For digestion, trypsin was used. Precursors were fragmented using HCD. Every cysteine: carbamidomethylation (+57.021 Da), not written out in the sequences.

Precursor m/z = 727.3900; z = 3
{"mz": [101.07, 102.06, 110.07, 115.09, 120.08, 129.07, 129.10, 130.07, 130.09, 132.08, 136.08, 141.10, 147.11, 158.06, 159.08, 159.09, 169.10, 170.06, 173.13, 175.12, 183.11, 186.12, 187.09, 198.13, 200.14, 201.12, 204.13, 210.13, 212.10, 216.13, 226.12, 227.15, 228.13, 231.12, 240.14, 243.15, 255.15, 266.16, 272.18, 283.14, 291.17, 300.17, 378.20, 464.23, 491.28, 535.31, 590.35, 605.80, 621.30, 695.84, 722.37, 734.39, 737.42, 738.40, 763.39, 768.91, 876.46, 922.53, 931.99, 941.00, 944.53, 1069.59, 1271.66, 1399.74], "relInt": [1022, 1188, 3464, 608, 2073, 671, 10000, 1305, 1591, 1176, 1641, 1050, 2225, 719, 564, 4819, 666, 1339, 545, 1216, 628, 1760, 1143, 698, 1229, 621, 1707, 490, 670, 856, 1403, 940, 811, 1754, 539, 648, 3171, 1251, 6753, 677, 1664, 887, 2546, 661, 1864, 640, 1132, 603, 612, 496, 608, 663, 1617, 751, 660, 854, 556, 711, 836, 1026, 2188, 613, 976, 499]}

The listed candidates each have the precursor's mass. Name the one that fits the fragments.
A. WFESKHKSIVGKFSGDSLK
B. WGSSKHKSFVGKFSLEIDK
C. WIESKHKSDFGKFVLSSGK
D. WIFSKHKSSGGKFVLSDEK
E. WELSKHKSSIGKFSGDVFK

Chosen: C (WIESKHKSDFGKFVLSSGK). Matched b and y ions stand at 1 for A, 1 for B, 17 for C, 3 for D and 5 for E.

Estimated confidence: confident
Ion assignments: 102.06 is immonium E, 110.07 is immonium H, 120.08 is immonium F, 129.10 is y_1-H2O, 130.09 is y_1-NH3, 147.11 is y_1, 159.09 is immonium W, 173.13 is int LS-CO, 183.11 is int LS-H2O, 186.12 is y_2-H2O, 198.13 is int SK-H2O, 201.12 is int LS, 204.13 is y_2, 216.13 is int SK, 266.16 is int KH, 272.18 is a_2, 291.17 is y_3, 300.17 is b_2, 378.20 is y_4, 491.28 is y_5, 535.31 is y_10++, 590.35 is y_6, 621.30 is b_10-NH3++, 722.37 is b_12++, 737.42 is y_7, 763.39 is b_6-H2O, 768.91 is y_14++, 876.46 is y_16++, 922.53 is y_9, 931.99 is y_17-H2O++, 941.00 is y_17++, 1069.59 is y_10, 1271.66 is y_12, 1399.74 is y_13